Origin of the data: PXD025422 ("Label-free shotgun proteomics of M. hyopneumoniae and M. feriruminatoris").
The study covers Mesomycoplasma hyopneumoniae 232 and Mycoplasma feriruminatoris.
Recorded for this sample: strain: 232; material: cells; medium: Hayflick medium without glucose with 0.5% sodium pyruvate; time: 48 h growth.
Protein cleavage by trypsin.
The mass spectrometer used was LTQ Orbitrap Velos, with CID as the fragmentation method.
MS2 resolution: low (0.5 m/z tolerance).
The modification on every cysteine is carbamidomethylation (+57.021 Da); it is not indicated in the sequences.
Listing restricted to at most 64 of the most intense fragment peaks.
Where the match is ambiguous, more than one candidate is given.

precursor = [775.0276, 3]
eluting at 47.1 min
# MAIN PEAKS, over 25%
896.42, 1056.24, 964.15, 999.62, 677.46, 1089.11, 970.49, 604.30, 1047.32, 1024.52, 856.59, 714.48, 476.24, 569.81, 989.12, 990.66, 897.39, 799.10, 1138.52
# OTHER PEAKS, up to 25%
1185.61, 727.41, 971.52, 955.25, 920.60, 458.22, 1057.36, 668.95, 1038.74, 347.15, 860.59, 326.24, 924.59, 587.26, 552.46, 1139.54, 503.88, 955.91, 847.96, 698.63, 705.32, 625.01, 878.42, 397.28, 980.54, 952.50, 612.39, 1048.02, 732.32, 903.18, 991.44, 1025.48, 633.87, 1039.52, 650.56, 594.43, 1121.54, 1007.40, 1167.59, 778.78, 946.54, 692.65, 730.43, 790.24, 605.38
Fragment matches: [(326.24, "b3"), (347.15, "y3"), (397.28, "b4"), (458.22, "y4-H2O"), (476.24, "y4"), (569.81, "y9²⁺"), (587.26, "y5-NH3"), (604.30, "y5"), (605.38, "y5+i"), (612.39, "b6"), (633.87, "y10²⁺"), (650.56, "b13²⁺"), (677.46, "y11²⁺"), (705.32, "b14-H2O²⁺"), (714.48, "b14²⁺"), (727.41, "b7"), (778.78, "b15²⁺"), (799.10, "y14²⁺"), (856.59, "y15²⁺"), (860.59, "b16²⁺"), (878.42, "y7-H2O"), (896.42, "y7"), (897.39, "y7+i"), (920.60, "y16²⁺"), (924.59, "b17²⁺"), (952.50, "b10-H2O"), (964.15, "y17²⁺"), (970.49, "b10"), (971.52, "b10+i"), (989.12, "b18²⁺"), (999.62, "y18²⁺"), (1007.40, "y8-NH3"), (1024.52, "y8 or b19²⁺"), (1056.24, "y19²⁺"), (1089.11, "b20²⁺"), (1138.52, "y9"), (1139.54, "y9+i"), (1167.59, "b12-H2O"), (1185.61, "b12")]
ID: VILASQN(deam)GGESQNQEYQEAEK - 98%
Theoretical neutral mass: 2322.0612 Da
Explained intensity: 76%
Backbone bonds with an ion: 16 of 20
Protein: Large ribosomal subunit protein uL22 (rplV, Q601K9)
Position in protein: 111-131
Observed mass: 2322.061 Da
Residues whose order the peaks leave open: V1-I2, G8-E10, A19-E20